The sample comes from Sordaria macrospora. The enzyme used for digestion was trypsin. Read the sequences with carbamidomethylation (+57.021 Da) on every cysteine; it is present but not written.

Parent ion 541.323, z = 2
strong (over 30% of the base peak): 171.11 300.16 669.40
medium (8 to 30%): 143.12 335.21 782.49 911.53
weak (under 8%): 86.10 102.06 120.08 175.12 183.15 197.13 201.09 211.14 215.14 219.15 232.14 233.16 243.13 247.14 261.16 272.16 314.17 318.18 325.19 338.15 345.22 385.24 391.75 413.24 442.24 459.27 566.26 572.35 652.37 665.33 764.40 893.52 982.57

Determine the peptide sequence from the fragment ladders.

The precursor ion at m/z 541.323 carries charge 2+, so its neutral mass is 1080.631 Da.

With water plus a proton (19.018) as the starting point, the y ladder from the C-terminus reads:
y1 175.12: +156.10 = R
y2 232.14: +57.02 = G
y3 345.22: +113.08 = L/I
y4 459.27: +114.05 = N
y5 572.35: +113.08 = L/I
y6 669.40: +97.05 = P
y7 782.49: +113.09 = L/I
y8 911.53: +129.04 = E
y9 982.57: +71.04 = A
From the last y ion to the intact peptide (MH+): 99.07 = V

From the N-terminus, the b series, with one proton (1.007) as its origin:
b2 171.11: +170.10 = perhaps A + V, or G + L/I (order unknown)
b3 300.16: +129.05 = E
b4 413.24: +113.08 = L/I

Peptide match VAELPLNLGR; calc. mass 1080.629 Da. The mass differences alone cannot distinguish L from I.

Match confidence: very high
Peak annotations:
* 175.12 = y1 +R
* 232.14 = y2 +G
* 345.22 = y3 +L
* 459.27 = y4 +N
* 572.35 = y5 +L
* 669.40 = y6 +P
* 335.21 = y6(2+)
* 782.49 = y7 +L
* 391.75 = y7(2+)
* 911.53 = y8 +E
* 982.57 = y9 +A
* 171.11 = b2 +VA
* 300.16 = b3 +E
* 413.24 = b4 +L
* 442.24 = y4-NH3
* 652.37 = y6-NH3
* 893.52 = y8-H2O
* 143.12 = a2
* 272.16 = a3
* 385.24 = a4
* 183.15 = LP-CO internal
* 201.09 = AE internal
* 211.14 = LP internal
* 215.14 = EL-CO internal
* 243.13 = EL internal
* 314.17 = AEL internal
* 325.19 = PLN internal
* 86.10 = imm. L/I
* 102.06 = imm. E